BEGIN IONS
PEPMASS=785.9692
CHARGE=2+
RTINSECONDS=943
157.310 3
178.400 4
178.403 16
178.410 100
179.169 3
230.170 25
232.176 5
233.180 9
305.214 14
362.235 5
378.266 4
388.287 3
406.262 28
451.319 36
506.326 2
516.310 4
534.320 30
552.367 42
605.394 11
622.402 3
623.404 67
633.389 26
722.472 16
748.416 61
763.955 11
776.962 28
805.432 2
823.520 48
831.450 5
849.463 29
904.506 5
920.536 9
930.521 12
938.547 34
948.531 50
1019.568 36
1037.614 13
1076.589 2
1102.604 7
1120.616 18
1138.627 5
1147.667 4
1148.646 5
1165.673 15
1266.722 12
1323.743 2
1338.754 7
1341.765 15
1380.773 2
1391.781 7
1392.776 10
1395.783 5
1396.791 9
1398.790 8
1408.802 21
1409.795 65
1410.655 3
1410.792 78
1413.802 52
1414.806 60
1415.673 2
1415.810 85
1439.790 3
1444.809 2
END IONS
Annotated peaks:
intact tag: 305.214
a1: 378.266
b1: 406.262
y1: 451.319
a2: 506.326
b2-18: 516.310
b2: 534.320
y2: 552.367
a3: 605.394
y3: 623.404
b3: 633.389
y4: 722.472
b4: 748.416
precursor-18(2+): 776.962
y5: 823.520
b5-18: 831.450
b5: 849.463
y6-18: 920.536
b6-18: 930.521
y6: 938.547
b6: 948.531
b7: 1019.568
y7: 1037.614
b8-18: 1102.604
b8: 1120.616
y8-18: 1147.667
y8-17: 1148.646
y8: 1165.673
Peptide matches: {"[TMTpro]-TQVDTVATK[TMTpro]": "secure, 99%"}
Modified residues: a TMTpro tag on the N-terminus and a TMTpro tag on K9
Chemical formula: C56[13C]14H121N13[15N]4O22
Backbone bonds with an ion: 8 of 8
Measured neutral mass: 1569.924 Da
Cleavage: one end was not made by the enzyme

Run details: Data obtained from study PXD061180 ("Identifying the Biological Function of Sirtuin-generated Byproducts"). The sample under study is from Homo sapiens. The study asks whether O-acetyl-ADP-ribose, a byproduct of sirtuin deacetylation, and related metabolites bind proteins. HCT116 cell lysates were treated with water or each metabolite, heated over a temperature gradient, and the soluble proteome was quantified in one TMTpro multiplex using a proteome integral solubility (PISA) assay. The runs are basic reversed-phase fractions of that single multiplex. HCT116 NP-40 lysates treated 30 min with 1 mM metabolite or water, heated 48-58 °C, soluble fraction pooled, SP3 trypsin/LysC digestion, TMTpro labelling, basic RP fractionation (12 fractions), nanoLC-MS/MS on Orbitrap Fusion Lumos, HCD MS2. Sample details: strain: HCT116; material: cell lysate; extract: soluble fraction after 48-58 °C heat gradient; multiplexed treatments: water control, O-acetyl-ADP-ribose, ADP-ribose, nicotinamide, NAD, AMP (1 mM each). enzyme=trypsin. Fragmentation: HCD; instrument: Orbitrap Fusion Lumos.